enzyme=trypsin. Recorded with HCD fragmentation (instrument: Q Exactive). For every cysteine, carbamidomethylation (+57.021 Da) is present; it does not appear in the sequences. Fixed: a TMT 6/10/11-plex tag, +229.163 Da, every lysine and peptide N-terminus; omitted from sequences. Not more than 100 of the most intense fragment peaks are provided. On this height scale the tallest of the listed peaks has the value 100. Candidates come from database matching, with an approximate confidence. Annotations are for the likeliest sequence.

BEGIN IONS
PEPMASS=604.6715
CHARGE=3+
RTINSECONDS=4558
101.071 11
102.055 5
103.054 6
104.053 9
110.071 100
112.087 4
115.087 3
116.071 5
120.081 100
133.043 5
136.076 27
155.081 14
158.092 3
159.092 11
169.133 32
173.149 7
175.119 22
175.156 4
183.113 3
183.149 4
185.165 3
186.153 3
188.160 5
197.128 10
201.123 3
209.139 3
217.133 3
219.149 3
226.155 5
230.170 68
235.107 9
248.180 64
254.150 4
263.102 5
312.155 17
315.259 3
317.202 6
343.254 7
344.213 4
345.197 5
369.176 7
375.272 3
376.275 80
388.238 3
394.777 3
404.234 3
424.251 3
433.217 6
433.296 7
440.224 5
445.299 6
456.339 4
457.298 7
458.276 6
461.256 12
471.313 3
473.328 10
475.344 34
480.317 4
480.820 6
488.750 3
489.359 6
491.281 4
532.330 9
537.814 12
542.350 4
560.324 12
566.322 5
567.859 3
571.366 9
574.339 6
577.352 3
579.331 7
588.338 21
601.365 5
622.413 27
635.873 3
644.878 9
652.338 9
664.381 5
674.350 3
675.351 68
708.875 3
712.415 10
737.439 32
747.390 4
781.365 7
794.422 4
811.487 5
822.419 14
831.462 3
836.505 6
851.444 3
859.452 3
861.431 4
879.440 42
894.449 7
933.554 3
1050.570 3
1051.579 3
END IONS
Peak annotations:
376.275	y1 +K
475.344	y2 +V
622.413	y3 +F
737.439	y4 +D
836.505	y5 +V
933.554	y6 +P
317.202	b1 +S
404.234	b2 +S
461.256	b3 +G
560.324	b4 +V
675.351	b5 +D
822.419	b6 +F
879.440	b7 +G
458.276	y6-H2O^2
861.431	b7-H2O
532.330	a4
794.422	a6
851.444	a7
254.150	internal-GPV
312.155	internal-PVD
369.176	internal-GPVD
120.081	imm(F)
230.170	tag ion
Top candidate: SSGVDFGPVDFVK
P(correct): 99%
Close rivals: none
Mods: only the fixed ones
Precursor mass error: +3.1 ppm
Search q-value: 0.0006